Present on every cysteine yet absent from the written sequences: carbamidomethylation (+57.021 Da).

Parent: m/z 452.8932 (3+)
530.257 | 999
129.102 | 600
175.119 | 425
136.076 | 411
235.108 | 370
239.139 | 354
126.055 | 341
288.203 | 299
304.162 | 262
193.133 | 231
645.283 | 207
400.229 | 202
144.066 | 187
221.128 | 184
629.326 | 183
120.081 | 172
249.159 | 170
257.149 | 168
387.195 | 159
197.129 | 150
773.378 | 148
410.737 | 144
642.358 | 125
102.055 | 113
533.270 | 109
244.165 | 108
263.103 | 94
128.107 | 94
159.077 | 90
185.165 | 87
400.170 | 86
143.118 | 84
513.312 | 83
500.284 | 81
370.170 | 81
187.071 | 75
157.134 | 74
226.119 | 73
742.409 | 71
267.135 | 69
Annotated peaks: 175.12 is y1 +R, 304.16 is y2 +E, 530.26 is y4 +PE, 645.28 is y5 +D, 773.38 is y6 +K, 387.20 is y6++, 400.17 is b3 +[+42.0106]-ELD, 267.14 is b2-H2O, 144.07 is a1, 257.15 is a2, 102.06 is Imm-E
Candidate: [+42.0106]-ELDAIKDPEER
Match confidence: medium, 80%

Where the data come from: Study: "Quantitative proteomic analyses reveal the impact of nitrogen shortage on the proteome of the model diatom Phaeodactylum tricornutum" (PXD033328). The sample derives from Phaeodactylum tricornutum. Experimental condition: strain: Pt1 CCMP2561; material: cells; time: 7 days. Protease for the digest: trypsin. Precursors were fragmented using HCD; instrument: Q Exactive HF.